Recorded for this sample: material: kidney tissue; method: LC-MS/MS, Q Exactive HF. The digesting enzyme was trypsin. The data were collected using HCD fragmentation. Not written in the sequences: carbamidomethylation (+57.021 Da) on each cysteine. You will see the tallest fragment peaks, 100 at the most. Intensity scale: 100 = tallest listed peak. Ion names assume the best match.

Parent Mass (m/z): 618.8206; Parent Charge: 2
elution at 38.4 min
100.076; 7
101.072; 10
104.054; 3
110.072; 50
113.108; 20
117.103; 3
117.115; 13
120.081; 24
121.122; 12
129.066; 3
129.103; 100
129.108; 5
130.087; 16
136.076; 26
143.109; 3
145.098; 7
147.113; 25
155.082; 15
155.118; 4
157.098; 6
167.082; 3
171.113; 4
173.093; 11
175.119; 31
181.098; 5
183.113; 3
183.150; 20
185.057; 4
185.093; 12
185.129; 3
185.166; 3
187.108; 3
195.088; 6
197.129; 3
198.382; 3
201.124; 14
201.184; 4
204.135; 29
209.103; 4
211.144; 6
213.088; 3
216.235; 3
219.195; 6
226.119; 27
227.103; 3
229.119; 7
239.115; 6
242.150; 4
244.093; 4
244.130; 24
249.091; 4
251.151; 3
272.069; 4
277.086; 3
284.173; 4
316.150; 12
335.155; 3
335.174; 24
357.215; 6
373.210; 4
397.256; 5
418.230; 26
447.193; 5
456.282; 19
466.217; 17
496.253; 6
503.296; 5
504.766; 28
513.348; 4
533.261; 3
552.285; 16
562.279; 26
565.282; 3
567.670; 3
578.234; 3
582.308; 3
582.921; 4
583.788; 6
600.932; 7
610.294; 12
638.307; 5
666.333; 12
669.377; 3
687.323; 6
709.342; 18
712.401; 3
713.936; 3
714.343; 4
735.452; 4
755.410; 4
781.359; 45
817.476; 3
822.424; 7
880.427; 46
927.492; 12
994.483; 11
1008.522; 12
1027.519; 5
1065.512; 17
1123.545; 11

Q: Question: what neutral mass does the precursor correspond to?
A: 1235.627 Da, the result of (m/z minus 1.00728) times 2.

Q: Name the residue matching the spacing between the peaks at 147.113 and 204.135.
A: Spacing 57.022 -> glycine (G), residue mass 57.021.

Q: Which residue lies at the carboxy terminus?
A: K, that is, lysine.

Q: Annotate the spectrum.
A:
| m/z | ion |
|---|---|
| 147.113 | y1 +K |
| 204.135 | y2 +G |
| 335.174 | y3 +M |
| 466.217 | y4 +M |
| 565.282 | y5 +V |
| 666.333 | y6 +T |
| 781.359 | y7 +D |
| 880.427 | y8 +V |
| 1008.522 | y9 +K |
| 504.766 | y9 2+ |
| 1123.545 | y10 +D |
| 562.279 | y10 2+ |
| 229.119 | b2 +ID |
| 357.215 | b3 +K |
| 456.282 | b4 +V |
| 129.103 | y1-H2O |
| 130.087 | y1-NH3 |
| 187.108 | y2-NH3 |
| 496.253 | y9-NH3 2+ |
| 201.124 | a2 |
| 316.150 | VDT internal |
| 447.193 | DTVM internal |
| 104.054 | immonium M |

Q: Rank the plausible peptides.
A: IDKVDTVMMGK (prob. 0.99)